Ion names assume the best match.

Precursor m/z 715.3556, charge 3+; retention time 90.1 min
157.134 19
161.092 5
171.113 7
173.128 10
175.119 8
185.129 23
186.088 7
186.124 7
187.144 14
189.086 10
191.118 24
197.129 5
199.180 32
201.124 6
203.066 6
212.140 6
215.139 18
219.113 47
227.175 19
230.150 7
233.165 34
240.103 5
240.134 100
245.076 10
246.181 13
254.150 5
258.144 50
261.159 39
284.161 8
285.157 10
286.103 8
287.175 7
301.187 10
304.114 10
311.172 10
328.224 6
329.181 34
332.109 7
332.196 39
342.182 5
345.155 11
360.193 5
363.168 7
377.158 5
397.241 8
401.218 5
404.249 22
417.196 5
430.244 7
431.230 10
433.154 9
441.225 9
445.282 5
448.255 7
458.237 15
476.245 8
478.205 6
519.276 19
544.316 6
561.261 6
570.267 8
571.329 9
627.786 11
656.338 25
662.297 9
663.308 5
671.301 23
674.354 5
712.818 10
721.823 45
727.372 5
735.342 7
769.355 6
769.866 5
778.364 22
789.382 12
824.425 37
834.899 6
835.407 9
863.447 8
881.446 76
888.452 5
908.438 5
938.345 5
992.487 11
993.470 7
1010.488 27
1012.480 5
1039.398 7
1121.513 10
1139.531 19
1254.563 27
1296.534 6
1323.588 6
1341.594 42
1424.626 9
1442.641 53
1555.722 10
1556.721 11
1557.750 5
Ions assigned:
157.134,int IA-CO
161.092,int TS-CO
173.128,int SI-CO
185.129,int IA
187.144,int IT-CO
189.086,int TS
191.118,int AF-CO
197.129,int IT-H2O
199.180,int LI-CO
201.124,int SI
203.066,int SD
215.139,int IT
219.113,int AF
227.175,int LI
230.150,a3
233.165,int FL-CO
240.134,b3-H2O
245.076,int DE
246.181,y2
258.144,b3
261.159,int FL
286.103,int TSD-H2O
301.187,a4
304.114,int TSD
311.172,b4-H2O
328.224,int LIT
329.181,b4
332.109,int SDE
332.196,int IAF
404.249,y4
417.196,int ITSD
433.154,int TSDE
441.225,y9++
445.282,int IAFL
448.255,a5
458.237,b5-H2O
476.245,b5
478.205,int PAHDG
519.276,y5
561.261,y11-H2O++
570.267,y11++
571.329,b6-H2O
627.786,y12++
656.338,y6
662.297,y13-H2O++
671.301,y13++
712.818,y14-H2O++
721.823,y14++
727.372,y7
769.355,y15-H2O++
778.364,y15++
824.425,y8
834.899,y16++
835.407,y16++ M+1
881.446,y9
908.438,y17++
992.487,y10-H2O
993.470,y10-NH3
1010.488,y10
1121.513,y11-H2O
1139.531,y11
1254.563,y12
1323.588,y13-H2O
1341.594,y13
1424.626,y14-H2O
1442.641,y14
1555.722,y15
1556.721,y15 M+1
Likeliest peptide: GSIAFLITSDEEGPAHDGTVK
Certainty: almost certain
Mods: none
Formula: C93H146N24O34
Theoretical neutral mass: 2143.0433 Da
Matched intensity: 85%
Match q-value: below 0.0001
Protein match: Succinyl-diaminopimelate desuccinylase (dapE, Q1LNH3)
Species: Cupriavidus metallidurans
Precursor neutral mass: 2143.045 Da

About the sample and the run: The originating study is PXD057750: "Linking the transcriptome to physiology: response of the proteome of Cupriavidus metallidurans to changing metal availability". organism=Cupriavidus metallidurans CH34. Recorded for this sample: medium: Tris-buffered mineral salt medium with sodium gluconate. For digestion, trypsin was used. The instrument was Orbitrap Exploris 480, and the fragmentation method was HCD.